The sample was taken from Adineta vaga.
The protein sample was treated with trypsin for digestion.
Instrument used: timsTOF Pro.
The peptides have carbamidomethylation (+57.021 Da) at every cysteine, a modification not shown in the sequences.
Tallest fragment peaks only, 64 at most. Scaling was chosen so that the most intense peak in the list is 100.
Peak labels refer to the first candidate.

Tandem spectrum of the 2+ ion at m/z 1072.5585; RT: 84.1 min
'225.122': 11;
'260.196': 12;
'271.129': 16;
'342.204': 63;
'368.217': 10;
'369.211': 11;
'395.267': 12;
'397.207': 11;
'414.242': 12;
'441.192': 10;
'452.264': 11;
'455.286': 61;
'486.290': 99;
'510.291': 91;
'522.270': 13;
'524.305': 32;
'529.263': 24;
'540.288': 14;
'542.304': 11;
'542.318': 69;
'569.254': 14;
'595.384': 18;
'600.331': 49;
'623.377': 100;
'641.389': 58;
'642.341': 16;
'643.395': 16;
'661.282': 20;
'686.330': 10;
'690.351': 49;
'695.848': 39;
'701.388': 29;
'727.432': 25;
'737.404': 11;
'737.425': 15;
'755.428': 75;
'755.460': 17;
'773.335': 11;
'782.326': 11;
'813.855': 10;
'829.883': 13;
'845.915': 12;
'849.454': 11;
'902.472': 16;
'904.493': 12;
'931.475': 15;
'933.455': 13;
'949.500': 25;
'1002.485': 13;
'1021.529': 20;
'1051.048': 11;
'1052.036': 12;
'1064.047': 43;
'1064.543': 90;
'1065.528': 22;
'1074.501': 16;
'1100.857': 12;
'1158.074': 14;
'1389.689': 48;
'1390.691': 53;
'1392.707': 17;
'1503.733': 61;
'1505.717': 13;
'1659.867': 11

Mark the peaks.
260.20 y2, 342.20 b3, 455.29 b4, 486.29 y4, 524.31 b5-H2O, 542.32 b5, 600.33 y5, 623.38 b6-H2O, 641.39 b6, 686.33 y12-H2O²⁺, 701.39 y6, 727.43 a7, 737.43 b7-H2O, 755.43 b7, 931.48 y8-H2O, 949.50 y8, 1064.05 prec-NH3²⁺, 1064.54 y9, 1389.69 y12, 1390.69 y12+i, 1503.73 y13

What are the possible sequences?
VEIISVNPLDDTFTNPELK (near certain)

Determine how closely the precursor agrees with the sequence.
That is an error of -1.1 ppm, since the calculated m/z is 1072.5597.

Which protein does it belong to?
Acetyl-CoA hydrolase (EDS130_LOCUS2980, A0A813QAA4, Adineta ricciae), residues 45 to 63 (shared; other genes: 5).